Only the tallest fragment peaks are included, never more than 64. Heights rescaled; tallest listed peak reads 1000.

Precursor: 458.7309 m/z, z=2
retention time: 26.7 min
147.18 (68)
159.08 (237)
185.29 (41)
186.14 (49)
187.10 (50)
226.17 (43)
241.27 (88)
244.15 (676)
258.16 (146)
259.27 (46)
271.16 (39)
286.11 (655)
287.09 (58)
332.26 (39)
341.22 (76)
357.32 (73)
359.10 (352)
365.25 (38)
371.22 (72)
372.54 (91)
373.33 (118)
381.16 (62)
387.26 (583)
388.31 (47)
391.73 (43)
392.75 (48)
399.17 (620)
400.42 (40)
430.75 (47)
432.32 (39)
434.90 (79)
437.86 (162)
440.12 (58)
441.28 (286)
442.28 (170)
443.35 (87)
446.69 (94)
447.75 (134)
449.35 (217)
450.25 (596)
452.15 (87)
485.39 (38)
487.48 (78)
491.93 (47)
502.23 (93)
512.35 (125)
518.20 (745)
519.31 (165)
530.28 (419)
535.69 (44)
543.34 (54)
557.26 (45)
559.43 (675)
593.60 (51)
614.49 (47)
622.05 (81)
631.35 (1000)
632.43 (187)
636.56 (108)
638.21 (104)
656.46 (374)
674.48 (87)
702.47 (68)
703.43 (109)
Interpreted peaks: 387.26 is y3 +PDR, 518.20 is y4 +M, 631.35 is y5 +L, 286.11 is b3 +DGL, 399.17 is b4 +L, 530.28 is b5 +M, 381.16 is b4-H2O, 258.16 is a3, 371.22 is a4, 502.23 is a5, 388.31 is y3 isotope, 519.31 is y4 isotope, 632.43 is y5 isotope
Interpretation: DGLLMPDR
Confidence: very likely
PTMs: none
Precursor error: -1.3 ppm
Backbone bonds with an ion: 3 of 7
From protein: Small ribosomal subunit protein uS5 C-terminal domain-containing protein (Tb10.70.0530, Q38AX6)
Location: 322-329
Protein's organism: Trypanosoma brucei
Observed mass: 915.447 Da
Residues the ladder does not order: D1-L3, P6-R8

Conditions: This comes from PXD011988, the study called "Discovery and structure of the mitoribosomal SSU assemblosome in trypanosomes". Source organism: Trypanosoma brucei brucei TREU927. Recorded for this sample: strain: TREU927; material: affinity-purified mitoribosomal small subunit assembly intermediate. The proteins underwent trypsin digestion. Spectra from LTQ Orbitrap Elite. Fragment tolerance: 0.5 m/z.